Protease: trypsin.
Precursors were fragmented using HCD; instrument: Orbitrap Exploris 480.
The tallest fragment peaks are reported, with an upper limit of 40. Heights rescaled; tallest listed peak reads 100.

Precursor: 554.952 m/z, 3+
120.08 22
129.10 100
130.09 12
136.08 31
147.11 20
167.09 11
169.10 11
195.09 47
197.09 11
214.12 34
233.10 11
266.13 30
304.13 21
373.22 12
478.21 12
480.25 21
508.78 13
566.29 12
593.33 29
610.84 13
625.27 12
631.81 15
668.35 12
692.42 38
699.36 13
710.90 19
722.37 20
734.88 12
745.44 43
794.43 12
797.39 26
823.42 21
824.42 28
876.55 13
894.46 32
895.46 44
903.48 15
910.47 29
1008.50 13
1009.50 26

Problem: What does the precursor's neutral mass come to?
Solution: It comes to 1661.834 Da, via (m/z − 1.00728) × 3.

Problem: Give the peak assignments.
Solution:
mz,ion
120.08,imm(F)
129.10,y1-H2O
130.09,y1-NH3
136.08,imm(Y)
147.11,y1
167.09,a2
195.09,b2
266.13,b3
304.13,b6-H2O^2+
478.21,b5
593.33,y9^2+
625.27,b6
668.35,y5
699.36,y11^2+
734.88,y12^2+
797.39,y6
910.47,y7

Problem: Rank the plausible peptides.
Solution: {"GHAPDFKIEMNYIK": "99%"}

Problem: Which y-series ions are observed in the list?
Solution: y1, y5, y6, y7, y9, y11 and y12.

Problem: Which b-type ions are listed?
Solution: b2, b3, b5 and b6.

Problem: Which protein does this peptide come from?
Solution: Uracil phosphoribosyltransferase (upp, Q6LZE9, Methanococcus maripaludis), residues 113 to 126.

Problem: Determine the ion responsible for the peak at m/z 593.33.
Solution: Assignment for m/z 593.33: y9^2+, i.e. the last 9 residues (FKIEMNYIK), charge 2+.